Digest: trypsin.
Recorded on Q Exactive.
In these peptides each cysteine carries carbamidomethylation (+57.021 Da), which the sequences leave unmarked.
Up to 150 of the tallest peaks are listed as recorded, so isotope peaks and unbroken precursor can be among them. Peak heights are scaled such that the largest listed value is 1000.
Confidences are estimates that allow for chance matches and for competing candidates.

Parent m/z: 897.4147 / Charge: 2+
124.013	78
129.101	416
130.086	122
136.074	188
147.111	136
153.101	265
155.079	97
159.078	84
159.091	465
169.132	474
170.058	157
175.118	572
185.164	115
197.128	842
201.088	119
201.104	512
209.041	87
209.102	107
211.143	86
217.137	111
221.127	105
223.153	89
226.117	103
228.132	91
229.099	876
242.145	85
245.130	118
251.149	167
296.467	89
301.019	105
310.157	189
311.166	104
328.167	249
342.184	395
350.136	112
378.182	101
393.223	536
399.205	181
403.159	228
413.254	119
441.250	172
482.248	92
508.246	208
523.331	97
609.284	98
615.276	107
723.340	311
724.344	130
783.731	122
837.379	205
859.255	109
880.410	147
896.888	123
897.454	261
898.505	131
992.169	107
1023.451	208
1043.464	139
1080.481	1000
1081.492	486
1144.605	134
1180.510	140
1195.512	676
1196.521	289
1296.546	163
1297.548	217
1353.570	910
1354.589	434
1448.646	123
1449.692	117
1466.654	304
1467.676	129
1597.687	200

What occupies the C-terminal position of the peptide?
Arginine (R).

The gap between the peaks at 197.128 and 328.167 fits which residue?
The separation is 131.039, consistent with methionine (M) at residue mass 131.040.

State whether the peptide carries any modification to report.
Reportable modification: yes; deamidation on N7.

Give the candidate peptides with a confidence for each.
VPMLGTN[+0.9840]GWNSQDFAR
Posterior probability: 99%

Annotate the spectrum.
159.091: Imm-W
169.132: a_2
175.118: y_1
197.128: b_2
201.104: internal-PM-CO
217.137: internal-ML-CO
229.099: internal-PM
245.130: internal-ML
310.157: b_3-H2O
328.167: b_3
342.184: internal-PML
393.223: y_3
399.205: internal-PMLG
413.254: a_4
441.250: b_4
508.246: y_4
615.276: internal-PMLGTN[+0.9840]
723.340: y_6
724.344: y_6 iso1
837.379: y_7
1023.451: y_8
1080.481: y_9
1081.492: y_9 iso1
1195.512: y_10
1196.521: y_10 iso1
1296.546: y_11
1297.548: y_11 iso1
1353.570: y_12
1448.646: y_13-H2O
1466.654: y_13
1597.687: y_14

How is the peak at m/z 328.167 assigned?
The peak at m/z 328.167 is the ion b_3, which here means the first 3 residues (VPM), charge 1+.

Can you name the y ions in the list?
y1, y3, y4, y6, y7, y8, y9, y10, y11, y12, y13 and y14.